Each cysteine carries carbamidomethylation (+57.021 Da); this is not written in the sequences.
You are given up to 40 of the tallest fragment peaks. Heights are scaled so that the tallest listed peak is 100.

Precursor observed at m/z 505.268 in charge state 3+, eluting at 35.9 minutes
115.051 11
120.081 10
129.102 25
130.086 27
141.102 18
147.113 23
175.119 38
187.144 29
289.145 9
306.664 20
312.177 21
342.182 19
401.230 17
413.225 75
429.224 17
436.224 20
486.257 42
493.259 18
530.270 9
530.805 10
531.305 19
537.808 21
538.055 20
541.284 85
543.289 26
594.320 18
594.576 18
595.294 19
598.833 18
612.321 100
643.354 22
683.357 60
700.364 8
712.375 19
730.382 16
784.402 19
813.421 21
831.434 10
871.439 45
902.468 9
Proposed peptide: K(gg)WTLSTAAQTHR
Certainty: 0.99
Close rivals: none
PTMs: a diglycine remnant of ubiquitin on K1
Calculated mass: 1512.7797 Da
Explained intensity: 67%
Order taken from the database: K1-W2
Peaks accounted for:
| m/z | ion |
|---|---|
| 175.119 | y1+ |
| 312.177 | y2+ |
| 413.225 | y3+ |
| 541.284 | y4+ |
| 612.321 | y5+ |
| 306.664 | y5++ |
| 683.357 | y6+ |
| 342.182 | y6++ |
| 784.402 | y7+ |
| 871.439 | y8+ |
| 436.224 | y8++ |
| 543.289 | y10++ |
| 429.224 | b2+ |
| 530.270 | b3+ |
| 643.354 | b4+ |
| 730.382 | b5+ |
| 831.434 | b6+ |
| 902.468 | b7+ |
| 595.294 | y5-NH3+ |
| 712.375 | b5-H2O+ |
| 813.421 | b6-H2O+ |
| 401.230 | a2+ |

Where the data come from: organism=Mus musculus. The sample: material: macrophages; treatment: vehicle (PBS); extract: K-ε-GG ubiquitin remnant peptide enrichment. The protein sample was treated with trypsin for digestion. Acquisition: HCD on Q Exactive.